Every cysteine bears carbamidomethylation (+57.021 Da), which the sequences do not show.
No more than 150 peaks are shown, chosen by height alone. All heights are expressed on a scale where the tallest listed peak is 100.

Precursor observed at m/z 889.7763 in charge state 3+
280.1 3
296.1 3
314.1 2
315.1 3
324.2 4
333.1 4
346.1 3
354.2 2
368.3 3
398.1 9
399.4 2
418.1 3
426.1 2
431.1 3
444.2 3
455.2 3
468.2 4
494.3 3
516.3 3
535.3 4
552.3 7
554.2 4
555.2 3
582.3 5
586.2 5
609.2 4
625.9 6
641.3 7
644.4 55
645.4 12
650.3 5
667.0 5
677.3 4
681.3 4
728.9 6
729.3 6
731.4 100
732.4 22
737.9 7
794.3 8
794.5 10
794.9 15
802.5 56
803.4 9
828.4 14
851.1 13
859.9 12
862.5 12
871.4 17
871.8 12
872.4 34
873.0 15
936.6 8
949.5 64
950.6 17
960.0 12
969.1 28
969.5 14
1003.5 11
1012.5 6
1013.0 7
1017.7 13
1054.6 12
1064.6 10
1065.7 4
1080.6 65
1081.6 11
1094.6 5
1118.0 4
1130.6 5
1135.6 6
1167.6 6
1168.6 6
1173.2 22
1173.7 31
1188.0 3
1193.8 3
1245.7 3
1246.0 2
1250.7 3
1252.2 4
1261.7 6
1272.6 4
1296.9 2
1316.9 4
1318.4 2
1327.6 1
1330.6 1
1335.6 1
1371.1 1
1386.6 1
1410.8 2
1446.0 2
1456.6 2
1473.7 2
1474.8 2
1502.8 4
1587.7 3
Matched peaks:
| m/z | ion |
|---|---|
| 333.1 | y(3) +GEK |
| 644.4 | y(6) +PLT |
| 731.4 | y(7) +S |
| 802.5 | y(8) +A |
| 949.5 | y(9) +F |
| 1080.6 | y(10) +M |
| 1193.8 | y(11) +I |
| 1250.7 | y(12) +G |
| 625.9 | y(12)++ |
| 535.3 | b(9)++ |
| 737.9 | b(13)++ |
| 1587.7 | b(14) +I |
| 794.9 | b(14)++ |
| 859.9 | b(15)++ +M |
| 969.1 | b(17)++ +FA |
| 1012.5 | b(18)++ +S |
| 936.6 | b(8)-H2O |
| 851.1 | b(15)-H2O++ |
| 960.0 | b(17)-H2O++ |
| 1003.5 | b(18)-H2O++ |
| 645.4 | y(6) isotope |
| 732.4 | y(7) isotope |
| 803.4 | y(8) isotope |
| 950.6 | y(9) isotope |
| 1081.6 | y(10) isotope |
Rank 1: LQYLHVSIDTCSGIMFASPLTGEK
How sure: 99%
Alternative assignments: none in contention
Formula: C118H187N29O37S2
Precursor error: -0.5 ppm
Explained intensity: 55%
Bond coverage: 9 of 23
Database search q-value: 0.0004
Observed mass: 2666.307 Da
Residues whose order the peaks leave open: L1-D9, T10-S12, P19-T21, G22-K24

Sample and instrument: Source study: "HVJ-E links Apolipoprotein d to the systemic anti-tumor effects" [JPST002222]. The biological material was derived from Mus musculus. Sample conditions: strain: B16F10; material: cells; genotype: Tet-inducible GFP-Apod. Cleavage enzyme: trypsin. The mass spectrometer was LTQ Orbitrap Elite. The fragment scans are low resolution (about ±0.5 m/z).